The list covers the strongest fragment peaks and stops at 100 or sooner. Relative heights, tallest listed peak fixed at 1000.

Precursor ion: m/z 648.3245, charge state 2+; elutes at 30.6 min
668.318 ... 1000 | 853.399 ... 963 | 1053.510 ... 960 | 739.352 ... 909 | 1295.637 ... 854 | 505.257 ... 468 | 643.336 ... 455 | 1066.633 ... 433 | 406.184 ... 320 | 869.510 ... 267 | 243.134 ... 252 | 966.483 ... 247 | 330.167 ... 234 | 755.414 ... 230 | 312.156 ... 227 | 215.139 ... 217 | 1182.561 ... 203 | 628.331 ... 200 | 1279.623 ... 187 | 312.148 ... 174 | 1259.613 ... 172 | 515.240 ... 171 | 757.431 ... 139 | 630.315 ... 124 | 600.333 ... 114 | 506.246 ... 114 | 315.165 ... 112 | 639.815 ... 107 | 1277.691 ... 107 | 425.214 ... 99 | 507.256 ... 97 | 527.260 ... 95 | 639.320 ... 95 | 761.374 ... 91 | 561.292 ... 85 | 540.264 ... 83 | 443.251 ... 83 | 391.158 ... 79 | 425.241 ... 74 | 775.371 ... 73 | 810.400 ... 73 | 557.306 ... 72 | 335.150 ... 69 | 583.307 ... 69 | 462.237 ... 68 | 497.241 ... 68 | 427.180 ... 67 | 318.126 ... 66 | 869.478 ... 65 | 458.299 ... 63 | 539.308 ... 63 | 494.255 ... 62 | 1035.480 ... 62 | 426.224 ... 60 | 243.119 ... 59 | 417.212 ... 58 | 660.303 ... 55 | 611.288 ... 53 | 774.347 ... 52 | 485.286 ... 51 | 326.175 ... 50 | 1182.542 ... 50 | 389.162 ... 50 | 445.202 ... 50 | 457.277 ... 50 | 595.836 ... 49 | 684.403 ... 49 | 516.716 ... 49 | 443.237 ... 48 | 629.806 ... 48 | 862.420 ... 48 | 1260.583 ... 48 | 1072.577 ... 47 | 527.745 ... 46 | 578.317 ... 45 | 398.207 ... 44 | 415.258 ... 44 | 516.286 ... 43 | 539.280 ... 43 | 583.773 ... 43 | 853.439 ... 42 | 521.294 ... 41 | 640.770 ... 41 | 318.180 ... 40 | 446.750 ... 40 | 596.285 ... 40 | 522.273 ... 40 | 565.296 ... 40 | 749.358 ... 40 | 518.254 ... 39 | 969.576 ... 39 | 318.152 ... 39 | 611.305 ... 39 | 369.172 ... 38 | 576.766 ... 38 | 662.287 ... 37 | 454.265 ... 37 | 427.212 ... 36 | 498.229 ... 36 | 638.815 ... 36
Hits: {"IESLNAYVAC(cam)R": 0.99}
Theoretical neutral mass: 1294.6340 Da
Mass error: +0.4 ppm
Share of listed intensity explained: 59%
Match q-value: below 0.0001
Protein match: Zinc uptake regulation protein (CCNA_00362, A0A0H3C4D3)
Residues: 94-104
Organism: Caulobacter vibrioides
Neutral mass: 1294.634 Da
Annotation: y5 (668.318) | y7 (853.399) | y9 (1053.510) | y6 (739.352) | precursor (1295.637) | y4 (505.257) | y3 (406.184) | b2 (243.134) | y8 (966.483) | b3 (330.167) | b3-H2O (312.156) | a2 (215.139) | y10 (1182.561) | b6 (628.331) | a6 (600.333) | internal SLN (315.165) | precursor-NH3++ (639.815) | y9++ (527.260) | precursor-H2O++ (639.320) | b5-NH3 (540.264) | b4 (443.251) | b4-H2O (425.241) | y2 (335.150) | internal LNAY (462.237) | y2-NH3 (318.126) | y3-NH3 (389.162) | a4 (415.258) | b5-H2O (539.280) | y9-H2O++ (518.254) | b6-NH3 (611.305)

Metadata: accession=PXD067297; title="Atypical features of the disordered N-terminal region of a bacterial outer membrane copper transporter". Species sampled: Caulobacter vibrioides NA1000. Sample conditions: strain: NA1000; medium: PYE. Proteins were digested with trypsin. Note that the instrument was timsTOF Pro.